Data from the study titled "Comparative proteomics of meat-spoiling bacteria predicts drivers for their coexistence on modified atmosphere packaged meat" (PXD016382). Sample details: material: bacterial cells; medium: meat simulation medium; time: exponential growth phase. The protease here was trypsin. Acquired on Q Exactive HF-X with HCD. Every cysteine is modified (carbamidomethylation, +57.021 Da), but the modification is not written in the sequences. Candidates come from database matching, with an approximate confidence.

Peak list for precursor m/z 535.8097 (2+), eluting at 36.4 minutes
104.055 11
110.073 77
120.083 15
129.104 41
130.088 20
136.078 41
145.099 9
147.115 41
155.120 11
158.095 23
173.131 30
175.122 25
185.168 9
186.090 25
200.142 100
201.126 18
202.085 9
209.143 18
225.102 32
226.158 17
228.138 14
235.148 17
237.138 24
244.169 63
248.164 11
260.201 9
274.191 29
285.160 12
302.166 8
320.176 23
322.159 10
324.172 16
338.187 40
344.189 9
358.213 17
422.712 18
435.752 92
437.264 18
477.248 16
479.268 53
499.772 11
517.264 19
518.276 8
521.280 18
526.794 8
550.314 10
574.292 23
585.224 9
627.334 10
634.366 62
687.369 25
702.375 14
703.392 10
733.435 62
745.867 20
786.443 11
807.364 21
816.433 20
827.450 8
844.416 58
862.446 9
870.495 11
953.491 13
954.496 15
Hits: {"ISHVLYNPK": "confident, 99%"}
Mods: none; Chemical formula: C50H79N13O13; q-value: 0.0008; From protein: Peptide deformylase (defB, A0A1D2K9P2); Protein's organism: Brochothrix thermosphacta; Precursor neutral mass: 1069.605 Da
Marked peaks:
104.055 11 none
110.073 77 Imm-H
120.083 15 none
129.104 41 y1-H2O
130.088 20 y1-NH3
136.078 41 Imm-Y
145.099 9 none
147.115 41 y1
155.120 11 none
158.095 23 none
173.131 30 a2
175.122 25 none
185.168 9 none
186.090 25 none
200.142 100 none
201.126 18 b2
202.085 9 none
209.143 18 internal HV-CO
225.102 32 internal SH
226.158 17 y2-H2O
228.138 14 none
235.148 17 none
237.138 24 internal HV
244.169 63 y2
248.164 11 none
260.201 9 none
274.191 29 none
285.160 12 none
302.166 8 none
320.176 23 b3-H2O
322.159 10 none
324.172 16 internal SHV
338.187 40 b3
344.189 9 none
358.213 17 y3
422.712 18 none
435.752 92 y7^2
437.264 18 none
477.248 16 none
479.268 53 y8^2
499.772 11 none
517.264 19 none
518.276 8 none
521.280 18 y4
526.794 8 none
550.314 10 none
574.292 23 none
585.224 9 none
627.334 10 none
634.366 62 y5
687.369 25 none
702.375 14 none
703.392 10 none
733.435 62 y6
745.867 20 none
786.443 11 none
807.364 21 none
816.433 20 none
827.450 8 b7
844.416 58 none
862.446 9 none
870.495 11 y7
953.491 13 none
954.496 15 none